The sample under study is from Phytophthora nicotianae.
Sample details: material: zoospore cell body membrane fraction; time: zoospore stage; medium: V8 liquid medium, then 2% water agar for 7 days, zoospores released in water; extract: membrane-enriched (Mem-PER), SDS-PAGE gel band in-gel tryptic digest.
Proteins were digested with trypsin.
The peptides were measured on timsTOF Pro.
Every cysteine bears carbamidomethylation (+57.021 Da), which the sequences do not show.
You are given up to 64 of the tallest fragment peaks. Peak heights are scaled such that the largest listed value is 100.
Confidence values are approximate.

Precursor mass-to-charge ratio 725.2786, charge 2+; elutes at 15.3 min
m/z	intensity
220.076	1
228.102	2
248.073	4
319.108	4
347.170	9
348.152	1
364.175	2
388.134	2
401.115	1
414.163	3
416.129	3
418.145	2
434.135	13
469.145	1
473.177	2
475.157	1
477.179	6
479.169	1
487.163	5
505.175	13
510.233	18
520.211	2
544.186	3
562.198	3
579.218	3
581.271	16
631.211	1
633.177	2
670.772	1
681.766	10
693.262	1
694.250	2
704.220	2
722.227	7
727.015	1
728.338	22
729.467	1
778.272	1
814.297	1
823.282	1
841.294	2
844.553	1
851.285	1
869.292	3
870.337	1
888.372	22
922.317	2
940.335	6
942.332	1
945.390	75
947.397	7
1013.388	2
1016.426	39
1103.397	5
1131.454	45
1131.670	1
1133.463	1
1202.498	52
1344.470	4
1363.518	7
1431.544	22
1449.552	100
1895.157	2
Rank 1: SCADAGCFAYGDR, probability 0.99
Molecular formula: C58H84N18O22S2
Error: -1.6 ppm
Intensity explained: 85%
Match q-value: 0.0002
Peak labels: 220.076 a2, 248.073 b2, 319.108 b3, 347.170 y3, 416.129 b4-H2O, 434.135 b4, 477.179 a5, 487.163 b5-H2O, 505.175 b5, 510.233 y4, 544.186 b6-H2O, 562.198 b6, 581.271 y5, 681.766 y12++, 704.220 b7-H2O, 722.227 b7, 728.338 y6, 851.285 b8-H2O, 869.292 b8, 888.372 y7, 922.317 b9-H2O, 940.335 b9, 945.390 y8, 1016.426 y9, 1103.397 b10, 1131.454 y10, 1202.498 y11, 1449.552 parent